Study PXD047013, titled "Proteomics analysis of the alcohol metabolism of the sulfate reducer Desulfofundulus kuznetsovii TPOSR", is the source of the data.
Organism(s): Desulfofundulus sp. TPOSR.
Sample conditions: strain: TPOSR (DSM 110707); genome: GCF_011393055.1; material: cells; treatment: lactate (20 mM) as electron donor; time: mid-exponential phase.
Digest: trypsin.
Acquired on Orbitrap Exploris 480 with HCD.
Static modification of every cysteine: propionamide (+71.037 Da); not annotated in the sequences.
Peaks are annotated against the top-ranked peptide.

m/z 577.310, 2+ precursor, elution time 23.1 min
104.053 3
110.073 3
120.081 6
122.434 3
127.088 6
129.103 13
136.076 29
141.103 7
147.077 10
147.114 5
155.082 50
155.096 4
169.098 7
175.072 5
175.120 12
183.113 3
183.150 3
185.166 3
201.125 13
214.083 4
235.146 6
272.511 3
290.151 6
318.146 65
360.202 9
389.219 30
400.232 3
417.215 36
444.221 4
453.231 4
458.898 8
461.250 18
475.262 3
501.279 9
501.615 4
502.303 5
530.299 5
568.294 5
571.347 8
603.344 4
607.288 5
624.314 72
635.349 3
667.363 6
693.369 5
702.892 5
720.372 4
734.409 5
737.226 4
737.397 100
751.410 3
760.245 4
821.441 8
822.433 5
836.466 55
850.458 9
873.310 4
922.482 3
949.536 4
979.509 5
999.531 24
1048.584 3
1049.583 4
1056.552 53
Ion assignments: 175.120 is y1 +R, 360.202 is y3 +GQ, 461.250 is y4 +T, 624.314 is y5 +Y, 737.397 is y6 +I, 836.466 is y7 +V, 999.531 is y8 +Y, 1056.552 is y9 +G, 155.082 is b2 +PG, 318.146 is b3 +Y, 417.215 is b4 +V, 530.299 is b5 +I, 693.369 is b6 +Y, 444.221 is y4-NH3, 607.288 is y5-NH3, 720.372 is y6-NH3, 127.088 is a2, 290.151 is a3, 389.219 is a4, 502.303 is a5, 136.076 is Y immonium
Hits: {"PGYVIYTGQR": "confident, 99%"}
Molecular formula: C53H80N14O15 | Backbone bonds with an ion: 8 of 9